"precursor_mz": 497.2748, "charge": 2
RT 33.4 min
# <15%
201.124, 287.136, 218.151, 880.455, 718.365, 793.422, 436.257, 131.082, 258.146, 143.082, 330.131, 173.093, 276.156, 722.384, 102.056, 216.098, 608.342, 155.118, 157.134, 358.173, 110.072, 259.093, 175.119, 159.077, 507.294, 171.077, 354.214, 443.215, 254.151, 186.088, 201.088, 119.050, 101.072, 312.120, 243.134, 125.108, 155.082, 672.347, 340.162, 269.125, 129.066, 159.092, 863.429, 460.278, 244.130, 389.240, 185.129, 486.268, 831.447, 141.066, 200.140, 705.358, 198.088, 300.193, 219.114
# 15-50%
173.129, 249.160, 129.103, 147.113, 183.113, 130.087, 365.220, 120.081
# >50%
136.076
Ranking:
1. LSANTAAFAK - 99%
PTMs: none
Chemical formula: C44H72N12O14
Precursor mass error: +6.0 ppm
Matched intensity: 44%
Precursor neutral mass: 992.535 Da
Specificity: one end was not made by the enzyme
Order not fixed by the main ion series: none
Assignments: {"a2": 173.129, "y1-H2O": 129.103, "y1": 147.113, "b2-H2O": 183.113, "y1-NH3": 130.087, "y3": 365.220, "imm. F": 120.081, "b2": 201.124, "ANT internal": 287.136, "y2": 218.151, "y9": 880.455, "y8": 793.422, "y4": 436.257, "y7": 722.384, "y6": 608.342, "ANTA internal": 358.173, "y5": 507.294, "y5^2": 254.151, "ANT-H2O internal": 269.125, "y9-NH3": 863.429, "TAA internal": 244.130, "y2-H2O": 200.140, "y7-NH3": 705.358}

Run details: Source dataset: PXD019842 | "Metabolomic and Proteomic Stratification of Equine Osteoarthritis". In terms of species, the sample is from Equus caballus. Sample details: material: synovial fluid; extract: ProteoMiner depleted. Protein cleavage by trypsin. Instrument: Q Exactive.